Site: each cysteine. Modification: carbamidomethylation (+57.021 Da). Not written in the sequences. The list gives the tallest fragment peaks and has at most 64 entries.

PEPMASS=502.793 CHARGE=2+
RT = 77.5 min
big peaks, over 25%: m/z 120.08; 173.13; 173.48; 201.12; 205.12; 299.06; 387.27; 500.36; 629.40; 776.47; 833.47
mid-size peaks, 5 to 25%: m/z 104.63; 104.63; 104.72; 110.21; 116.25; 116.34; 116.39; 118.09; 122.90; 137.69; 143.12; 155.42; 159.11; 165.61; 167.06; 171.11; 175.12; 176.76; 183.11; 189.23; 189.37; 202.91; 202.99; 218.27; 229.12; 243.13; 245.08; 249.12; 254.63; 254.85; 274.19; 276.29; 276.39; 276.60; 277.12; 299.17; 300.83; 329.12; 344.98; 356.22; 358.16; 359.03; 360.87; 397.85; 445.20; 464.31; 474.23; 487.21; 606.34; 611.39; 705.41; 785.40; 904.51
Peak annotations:
120.08 → immonium F
175.12 → y1
201.12 → a2
229.12 → b2
274.19 → y2
356.22 → internal ELL
387.27 → y3
500.36 → y4
611.39 → y5-H2O
629.40 → y5
776.47 → y6
ID: EVFELLVR
Confidence in the match: 99%
Lower-ranked matches: none in contention
Mods: none; Formula: C47H77N11O13; Calculated mass: 1003.5702 Da; Explained intensity: 35%; Backbone bonds with an ion: 6 of 7; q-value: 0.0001
Probably co-isolated: VAGAVGFNLR [z=2] - b2 171.11, b4 299.17, y5 606.34, y6 705.41, y8 833.47, y9 904.51

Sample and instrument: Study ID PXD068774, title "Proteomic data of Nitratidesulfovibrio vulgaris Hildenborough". The material is from Nitratidesulfovibrio vulgaris str. Hildenborough. Cell pellets freeze-thaw lysed, deoxycholate, DTT/IAA, in-solution trypsin digestion, BSA spike, C18 ziptip desalting; nanoLC C18 120-min gradient, Orbitrap Fusion positive mode, CID MS2 in ion trap, label-free. The protein sample was treated with trypsin for digestion. Measured on Orbitrap Fusion (HCD).